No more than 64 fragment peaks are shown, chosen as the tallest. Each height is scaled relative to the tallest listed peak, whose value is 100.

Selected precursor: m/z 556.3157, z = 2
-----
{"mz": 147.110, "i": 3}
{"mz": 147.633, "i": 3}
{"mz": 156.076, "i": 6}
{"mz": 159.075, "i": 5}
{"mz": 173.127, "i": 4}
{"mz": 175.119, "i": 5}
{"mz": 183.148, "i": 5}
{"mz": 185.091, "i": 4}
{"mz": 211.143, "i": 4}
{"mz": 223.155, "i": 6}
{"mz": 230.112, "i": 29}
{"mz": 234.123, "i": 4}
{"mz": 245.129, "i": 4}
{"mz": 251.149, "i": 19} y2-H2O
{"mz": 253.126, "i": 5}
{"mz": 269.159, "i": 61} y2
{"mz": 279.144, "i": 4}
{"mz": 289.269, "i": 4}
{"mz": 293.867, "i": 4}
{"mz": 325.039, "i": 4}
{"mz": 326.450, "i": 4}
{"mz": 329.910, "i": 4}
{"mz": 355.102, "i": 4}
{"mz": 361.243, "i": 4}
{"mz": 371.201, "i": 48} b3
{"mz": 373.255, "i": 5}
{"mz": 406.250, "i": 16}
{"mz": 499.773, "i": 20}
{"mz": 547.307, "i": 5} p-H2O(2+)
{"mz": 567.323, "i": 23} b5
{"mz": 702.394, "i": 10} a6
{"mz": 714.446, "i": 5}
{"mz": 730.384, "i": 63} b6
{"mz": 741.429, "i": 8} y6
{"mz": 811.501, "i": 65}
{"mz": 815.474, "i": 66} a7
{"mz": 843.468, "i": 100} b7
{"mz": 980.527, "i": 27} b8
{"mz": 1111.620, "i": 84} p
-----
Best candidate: RVDPVYIHL (prob. 99%)
Theoretical neutral mass: 1110.6186 Da; Share of listed intensity explained: 69%; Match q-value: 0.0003; Protein: Acetyl-CoA carboxylase 1 (ACACA, Q13085); Position in protein: 2139-2147; Specificity: one end was not made by the enzyme

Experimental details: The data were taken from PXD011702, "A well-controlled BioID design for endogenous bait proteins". Species: Homo sapiens. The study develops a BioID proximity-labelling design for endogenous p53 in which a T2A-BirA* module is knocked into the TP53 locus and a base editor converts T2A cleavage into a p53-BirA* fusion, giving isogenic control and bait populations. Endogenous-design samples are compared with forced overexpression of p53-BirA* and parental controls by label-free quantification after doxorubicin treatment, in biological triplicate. The sample: strain: HCT116; material: cells; treatment: doxorubicin and biotin; dose: doxorubicin 1 µM; biotin 50 µM; time: 24 h; medium: McCoy's 5A with dialyzed FBS; extract: streptavidin enrichment of biotinylated proteins. Protease used: trypsin. The mass spectrometer used for acquisition was Q Exactive. Fragment m/z values are singly charged equivalents where a charge could be assigned, and as recorded otherwise.